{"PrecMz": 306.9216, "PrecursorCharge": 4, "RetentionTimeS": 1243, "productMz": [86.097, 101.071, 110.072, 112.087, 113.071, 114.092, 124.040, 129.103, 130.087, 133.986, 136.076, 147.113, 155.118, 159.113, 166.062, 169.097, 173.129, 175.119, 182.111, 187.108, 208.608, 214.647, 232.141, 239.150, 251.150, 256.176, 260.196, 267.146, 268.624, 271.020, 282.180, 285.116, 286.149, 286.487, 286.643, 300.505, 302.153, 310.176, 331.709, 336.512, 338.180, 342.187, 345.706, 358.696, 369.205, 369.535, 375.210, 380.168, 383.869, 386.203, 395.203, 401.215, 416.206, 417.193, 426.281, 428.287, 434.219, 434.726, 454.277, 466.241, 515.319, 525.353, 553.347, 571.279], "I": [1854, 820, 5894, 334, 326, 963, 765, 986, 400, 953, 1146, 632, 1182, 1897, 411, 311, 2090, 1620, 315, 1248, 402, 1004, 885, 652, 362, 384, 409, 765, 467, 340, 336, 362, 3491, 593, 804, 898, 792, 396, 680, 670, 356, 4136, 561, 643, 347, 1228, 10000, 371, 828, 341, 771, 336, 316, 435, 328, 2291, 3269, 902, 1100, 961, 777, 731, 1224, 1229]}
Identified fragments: 175.119 = y1, 434.219 = y3, 571.279 = y4, 386.203 = y6^2, 434.726 = y7^2, 342.187 = y8^3, 375.210 = y9^3, 454.277 = b4, 416.206 = y3-H2O, 417.193 = y3-NH3, 173.129 = a2, 426.281 = a4, 256.176 = VR internal, 338.180 = TVH internal, 466.241 = TVHQ internal, 101.071 = Imm-Q, 110.072 = Imm-H, 112.087 = Imm-R-NH3
Rank 1: TVRPTVHQMR
ID confidence: very high, 99%
PTMs: none; Formula: C51H89N19O14S; Calculated mass: 1223.6557 Da; Precursor error: +1.3 ppm; Share of listed intensity explained: 48%; Cleavages seen: 7 of 9; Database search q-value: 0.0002; Protein: Serine/threonine-protein phosphatase (WBGene00112650, A0A2A6BKD4); Position in protein: 1284-1293; Organism: Pristionchus pacificus; Measured neutral mass: 1223.657 Da

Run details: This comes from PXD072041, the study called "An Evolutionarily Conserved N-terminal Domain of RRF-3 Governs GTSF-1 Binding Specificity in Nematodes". The study's record names Caenorhabditis briggsae and Pristionchus pacificus. Sample conditions: material: whole animals (gravid adults); genotype: wild type; treatment: IgG control (rabbit IgG); time: adult; extract: immunoprecipitation. Enzymatic digestion was performed using trypsin. How were the spectra acquired? On Q Exactive Plus, using HCD.